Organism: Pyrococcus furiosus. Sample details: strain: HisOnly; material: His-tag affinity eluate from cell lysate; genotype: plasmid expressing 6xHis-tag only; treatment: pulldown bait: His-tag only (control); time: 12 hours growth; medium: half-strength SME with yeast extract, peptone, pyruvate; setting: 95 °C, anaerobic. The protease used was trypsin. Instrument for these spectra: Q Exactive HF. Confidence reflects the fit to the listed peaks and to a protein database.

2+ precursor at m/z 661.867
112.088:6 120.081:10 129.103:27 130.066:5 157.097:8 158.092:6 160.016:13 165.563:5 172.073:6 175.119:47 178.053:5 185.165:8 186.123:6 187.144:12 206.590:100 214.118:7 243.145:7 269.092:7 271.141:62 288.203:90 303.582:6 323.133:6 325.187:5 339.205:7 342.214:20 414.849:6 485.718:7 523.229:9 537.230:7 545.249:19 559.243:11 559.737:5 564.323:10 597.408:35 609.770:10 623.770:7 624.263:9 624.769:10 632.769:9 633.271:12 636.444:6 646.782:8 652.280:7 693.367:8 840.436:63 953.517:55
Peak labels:
112.088: immonium R-NH3
120.081: immonium F
129.103: a2
157.097: b2
158.092: y1-NH3
175.119: y1
243.145: a3
271.141: b3
564.323: y4
693.367: y5
840.436: y6
953.517: y7
Match: VGNVIFENFKR
Conf.: 0.99
Other contenders: none
PTMs: none; Theoretical neutral mass: 1321.7143 Da; Bond coverage: 7 of 10; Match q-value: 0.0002; Taxon: Pyrococcus furiosus; Neutral mass: 1321.719 Da; Residues the ladder does not order: V1-G2, N8-K10